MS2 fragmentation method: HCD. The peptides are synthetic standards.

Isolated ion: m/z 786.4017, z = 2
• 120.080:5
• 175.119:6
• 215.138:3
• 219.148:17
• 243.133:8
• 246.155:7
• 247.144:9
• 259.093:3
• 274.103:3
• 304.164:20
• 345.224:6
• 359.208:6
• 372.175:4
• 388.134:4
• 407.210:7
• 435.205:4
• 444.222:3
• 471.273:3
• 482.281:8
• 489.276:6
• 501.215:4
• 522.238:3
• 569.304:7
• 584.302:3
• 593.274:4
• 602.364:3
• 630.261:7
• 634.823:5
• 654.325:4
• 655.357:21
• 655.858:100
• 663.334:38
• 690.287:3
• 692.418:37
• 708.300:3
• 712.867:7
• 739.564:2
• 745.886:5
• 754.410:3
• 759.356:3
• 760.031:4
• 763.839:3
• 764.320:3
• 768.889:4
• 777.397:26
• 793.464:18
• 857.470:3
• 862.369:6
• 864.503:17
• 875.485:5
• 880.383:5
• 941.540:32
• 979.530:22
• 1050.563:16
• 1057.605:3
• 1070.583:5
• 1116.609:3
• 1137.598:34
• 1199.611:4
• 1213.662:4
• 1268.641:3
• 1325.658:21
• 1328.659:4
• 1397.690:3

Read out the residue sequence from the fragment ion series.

The 2+ precursor at m/z 786.4017 corresponds to a neutral mass of 1570.789 Da.

Starting from water plus a proton (19.018), the y series reads from the C-terminus:
y1 175.119: +156.101 = R
y2 246.155: +71.036 = A
y3 345.224: +99.069 = V
y4 482.281: +137.057 = H
y6 692.418: +210.137 = tentatively L/I + P, order unknown
y7 793.464: +101.046 = T
y8 864.503: +71.039 = A
y9 979.530: +115.027 = D
y10 1050.563: +71.033 = A
y11 1137.598: +87.035 = S
y12 1268.641: +131.043 = M
y13 1325.658: +57.017 = G
Remainder from the last y ion to MH+: 246.14 = tentatively F + V, order unknown

b series, read from the N-terminus, starting from a proton (1.007):
b2 247.144: +246.137 = tentatively F + V, order unknown
b3 304.164: +57.020 = G
b4 435.205: +131.041 = M
b5 522.238: +87.033 = S
b6 593.274: +71.036 = A
b7 708.300: +115.026 = D
b9 880.383: +172.083 = tentatively A + T, order unknown
b ion 1397.690: +517.307 = a stretch of undetermined residues
From the last b ion up to MH+ less water: 156.10 = R

So far the sequence reads [gap 246.137]GMSADAT[gap 210.137]HVAR, with masses in place of the unread parts.

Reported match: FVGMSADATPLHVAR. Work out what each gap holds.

The gap of 246.137 is FV, calculated 246.137.
The gap of 210.137 is PL, calculated 210.137.
Whole peptide: calculated 1570.793 Da, measured 1570.789.

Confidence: 99%
Labelled peaks: {"120.080": "imm(F)", "175.119": "y(1)", "219.148": "a(2)", "246.155": "y(2)", "247.144": "b(2)", "274.103": "internal-SAD", "304.164": "b(3)", "345.224": "y(3)", "407.210": "a(4)", "435.205": "b(4)", "482.281": "y(4)", "522.238": "b(5)", "569.304": "y(11)^2+", "593.274": "b(6)", "634.823": "y(12)^2+", "654.325": "y(13)-H2O^2+", "663.334": "y(13)^2+", "690.287": "b(7)-H2O", "692.418": "y(6)", "708.300": "b(7)", "712.867": "y(14)^2+", "777.397": "parent-H2O^2+", "793.464": "y(7)", "862.369": "b(9)-H2O", "864.503": "y(8)", "880.383": "b(9)", "979.530": "y(9)", "1050.563": "y(10)", "1137.598": "y(11)", "1268.641": "y(12)", "1325.658": "y(13)", "1397.690": "b(14)"}